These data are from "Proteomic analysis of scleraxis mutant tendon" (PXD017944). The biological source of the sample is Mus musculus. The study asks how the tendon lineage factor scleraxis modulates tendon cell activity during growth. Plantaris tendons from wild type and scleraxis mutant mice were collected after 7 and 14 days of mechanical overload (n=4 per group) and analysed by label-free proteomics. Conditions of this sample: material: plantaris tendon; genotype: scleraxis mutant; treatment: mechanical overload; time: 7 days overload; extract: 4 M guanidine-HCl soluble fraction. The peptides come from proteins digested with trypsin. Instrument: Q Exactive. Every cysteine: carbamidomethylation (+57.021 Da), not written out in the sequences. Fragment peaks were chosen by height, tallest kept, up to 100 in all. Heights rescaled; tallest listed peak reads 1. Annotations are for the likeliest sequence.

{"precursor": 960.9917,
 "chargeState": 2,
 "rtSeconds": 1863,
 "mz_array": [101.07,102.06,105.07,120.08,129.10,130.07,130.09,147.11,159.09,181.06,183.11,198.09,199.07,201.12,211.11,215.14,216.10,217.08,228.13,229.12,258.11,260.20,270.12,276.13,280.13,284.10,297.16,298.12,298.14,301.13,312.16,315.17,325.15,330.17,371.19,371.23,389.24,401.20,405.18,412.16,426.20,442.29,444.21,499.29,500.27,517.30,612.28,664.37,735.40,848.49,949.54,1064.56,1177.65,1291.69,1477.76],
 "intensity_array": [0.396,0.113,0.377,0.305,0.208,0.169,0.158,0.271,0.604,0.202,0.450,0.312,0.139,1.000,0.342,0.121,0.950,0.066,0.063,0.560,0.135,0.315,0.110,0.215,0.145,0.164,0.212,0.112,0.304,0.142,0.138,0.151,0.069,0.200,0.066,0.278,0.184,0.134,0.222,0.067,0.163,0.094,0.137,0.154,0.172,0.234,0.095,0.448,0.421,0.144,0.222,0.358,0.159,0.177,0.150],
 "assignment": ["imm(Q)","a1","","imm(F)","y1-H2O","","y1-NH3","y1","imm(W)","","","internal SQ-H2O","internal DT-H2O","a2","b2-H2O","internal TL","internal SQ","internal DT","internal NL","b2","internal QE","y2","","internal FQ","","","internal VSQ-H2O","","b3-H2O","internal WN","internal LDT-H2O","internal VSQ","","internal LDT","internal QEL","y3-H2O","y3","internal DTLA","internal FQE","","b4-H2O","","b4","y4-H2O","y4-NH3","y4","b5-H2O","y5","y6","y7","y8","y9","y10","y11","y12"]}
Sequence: EVSQWNLDTLAFQELK
Estimated confidence: 99%
Modified residues: none | Monoisotopic mass: 1919.9629 Da | Error: +3.1 ppm | Share of listed intensity explained: 85% | Cleavages seen: 13 of 15 | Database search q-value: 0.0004 | Observed mass: 1919.969 Da | Order not shown by the fragments: E1-V2, S3-Q4